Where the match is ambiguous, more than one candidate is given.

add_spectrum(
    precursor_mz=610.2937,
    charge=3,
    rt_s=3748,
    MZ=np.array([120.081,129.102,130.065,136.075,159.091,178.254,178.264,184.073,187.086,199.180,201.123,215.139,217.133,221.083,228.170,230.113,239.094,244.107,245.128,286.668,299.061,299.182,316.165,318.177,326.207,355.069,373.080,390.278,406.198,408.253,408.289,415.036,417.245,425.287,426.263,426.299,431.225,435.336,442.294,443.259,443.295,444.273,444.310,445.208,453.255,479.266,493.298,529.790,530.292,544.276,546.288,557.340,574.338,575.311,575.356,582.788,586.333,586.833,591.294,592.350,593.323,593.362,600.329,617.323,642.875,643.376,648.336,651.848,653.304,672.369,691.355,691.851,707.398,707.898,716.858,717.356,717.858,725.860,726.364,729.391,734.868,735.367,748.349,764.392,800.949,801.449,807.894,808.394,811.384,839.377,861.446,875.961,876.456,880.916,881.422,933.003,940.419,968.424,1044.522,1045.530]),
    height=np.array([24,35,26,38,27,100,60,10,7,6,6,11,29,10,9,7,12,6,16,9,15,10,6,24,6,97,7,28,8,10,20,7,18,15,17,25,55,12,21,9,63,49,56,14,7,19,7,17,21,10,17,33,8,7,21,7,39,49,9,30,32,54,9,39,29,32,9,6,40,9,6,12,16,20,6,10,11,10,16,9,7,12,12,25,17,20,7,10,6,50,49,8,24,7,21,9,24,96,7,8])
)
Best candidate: GRFYEWEPFAEVKGN (confidence 0.99)
Error: +0.7 ppm
Precursor neutral mass: 1827.859 Da
Fragment ions: y3+ at 318.18 | y4+ at 417.25 | y5+ at 546.29 | y6+ at 617.32 | y7+ at 764.39 | y8+ at 861.45 | y8++ at 431.23 | b5+ at 653.30 | b6+ at 839.38 | b7+ at 968.42 | b13-H2O++ at 811.38 | internal-PFA at 316.17 | internal-EPFA at 445.21 | internal-PFAEV at 544.28 | internal-PFAEVK at 672.37 | F immonium at 120.08 | Y immonium at 136.08 | W immonium at 159.09

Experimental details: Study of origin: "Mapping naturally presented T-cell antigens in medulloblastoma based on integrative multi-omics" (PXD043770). Derived from Homo sapiens. Sample details: material: brain tumor tissue; clinical group: medulloblastoma; extract: HLA class II immunoprecipitation (Tü39 and L243). Undigested sample; no protease applied. Spectra from Orbitrap Fusion Lumos, fragmentation method HCD.